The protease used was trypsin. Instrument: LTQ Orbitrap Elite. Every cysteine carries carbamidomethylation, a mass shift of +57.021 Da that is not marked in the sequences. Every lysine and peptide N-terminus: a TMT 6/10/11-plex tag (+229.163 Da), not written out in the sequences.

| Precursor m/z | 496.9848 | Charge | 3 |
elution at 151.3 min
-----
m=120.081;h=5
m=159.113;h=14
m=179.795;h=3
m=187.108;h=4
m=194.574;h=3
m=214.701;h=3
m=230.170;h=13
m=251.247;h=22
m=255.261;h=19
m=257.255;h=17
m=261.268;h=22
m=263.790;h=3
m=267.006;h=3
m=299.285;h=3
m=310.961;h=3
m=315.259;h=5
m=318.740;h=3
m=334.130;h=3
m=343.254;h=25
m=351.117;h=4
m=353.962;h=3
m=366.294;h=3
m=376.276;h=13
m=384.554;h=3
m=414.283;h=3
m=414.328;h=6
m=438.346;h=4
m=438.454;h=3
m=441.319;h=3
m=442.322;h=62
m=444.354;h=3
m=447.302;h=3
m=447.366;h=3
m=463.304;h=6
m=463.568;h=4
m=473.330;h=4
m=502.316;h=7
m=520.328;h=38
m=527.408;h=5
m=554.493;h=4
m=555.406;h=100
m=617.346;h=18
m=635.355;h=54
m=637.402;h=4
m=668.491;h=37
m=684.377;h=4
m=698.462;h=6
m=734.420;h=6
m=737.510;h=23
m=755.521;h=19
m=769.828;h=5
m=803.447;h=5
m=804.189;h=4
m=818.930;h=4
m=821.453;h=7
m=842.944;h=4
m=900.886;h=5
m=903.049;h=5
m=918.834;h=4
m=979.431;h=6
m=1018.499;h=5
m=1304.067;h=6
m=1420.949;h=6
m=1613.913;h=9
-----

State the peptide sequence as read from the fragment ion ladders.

The 3+ precursor at m/z 496.9848 corresponds to a neutral mass of 1487.933 Da.

For the y series, read from the C-terminus and start from water plus a proton (19.018):
y1 376.276: +357.258 = K(+229.16)
y2 463.304: +87.028 = S
y3 520.328: +57.024 = G
y4 635.355: +115.027 = D
y5 734.420: +99.065 = V
y6 821.453: +87.033 = S
Gap from the last y ion to MH+: 667.49 = residues not identified by this step

The b series goes from the N-terminus, and its starting value is a proton (1.007):
b1 343.254: +342.247 = L/I with the terminal +229.16
b2 442.322: +99.068 = V
b3 555.406: +113.084 = L/I
b4 668.491: +113.085 = L/I
b5 755.521: +87.030 = S

The peptide that matches is LVLISVDGSK, with a calculated mass of 1487.933 Da. These steps cannot tell L from I.

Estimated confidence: 99%
Peaks accounted for:
| m/z | ion |
|---|---|
| 159.113 | int(SV-CO) |
| 187.108 | int(SV) |
| 230.170 | whole tag |
| 315.259 | a1 |
| 343.254 | b1 |
| 376.276 | y1 |
| 414.328 | a2 |
| 442.322 | b2 |
| 463.304 | y2 |
| 502.316 | y3-H2O |
| 520.328 | y3 |
| 527.408 | a3 |
| 555.406 | b3 |
| 617.346 | y4-H2O |
| 635.355 | y4 |
| 668.491 | b4 |
| 734.420 | y5 |
| 737.510 | b5-H2O |
| 755.521 | b5 |
| 803.447 | y6-H2O |
| 821.453 | y6 |